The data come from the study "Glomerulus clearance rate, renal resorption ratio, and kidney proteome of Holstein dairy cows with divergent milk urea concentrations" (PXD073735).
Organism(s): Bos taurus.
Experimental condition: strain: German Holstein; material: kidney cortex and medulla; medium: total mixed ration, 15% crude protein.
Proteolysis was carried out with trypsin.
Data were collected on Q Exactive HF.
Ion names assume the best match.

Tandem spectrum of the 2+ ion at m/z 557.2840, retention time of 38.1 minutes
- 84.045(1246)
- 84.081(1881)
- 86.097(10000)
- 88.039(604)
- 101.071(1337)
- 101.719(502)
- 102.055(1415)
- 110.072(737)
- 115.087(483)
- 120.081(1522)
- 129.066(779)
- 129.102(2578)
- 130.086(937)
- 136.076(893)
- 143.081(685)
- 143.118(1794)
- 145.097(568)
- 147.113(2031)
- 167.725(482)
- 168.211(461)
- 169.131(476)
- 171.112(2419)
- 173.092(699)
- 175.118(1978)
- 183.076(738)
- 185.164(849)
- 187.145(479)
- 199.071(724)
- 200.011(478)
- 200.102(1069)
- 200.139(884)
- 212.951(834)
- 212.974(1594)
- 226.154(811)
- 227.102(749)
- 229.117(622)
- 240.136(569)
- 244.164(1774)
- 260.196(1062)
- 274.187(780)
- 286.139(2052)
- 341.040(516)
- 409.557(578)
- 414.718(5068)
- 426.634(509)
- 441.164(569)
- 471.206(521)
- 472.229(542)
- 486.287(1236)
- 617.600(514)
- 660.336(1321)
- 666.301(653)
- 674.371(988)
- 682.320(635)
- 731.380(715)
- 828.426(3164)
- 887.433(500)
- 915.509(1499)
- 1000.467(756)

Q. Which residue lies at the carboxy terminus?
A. K (lysine).

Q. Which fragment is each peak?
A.
84.05,immonium E-H2O
84.08,immonium K-NH3
86.10,immonium L/I
88.04,immonium D
102.06,immonium E
129.10,y1-H2O
130.09,y1-NH3
143.12,a2
147.11,y1
171.11,b2
227.10,int(PE)
260.20,y2
286.14,b3
414.72,y7^2
472.23,y8^2
486.29,y4
660.34,y5
682.32,int(PAC(pam)PEI)
731.38,y6
828.43,y7
1000.47,y9

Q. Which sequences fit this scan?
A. LGDPAC(pam)PEIK, probability 0.99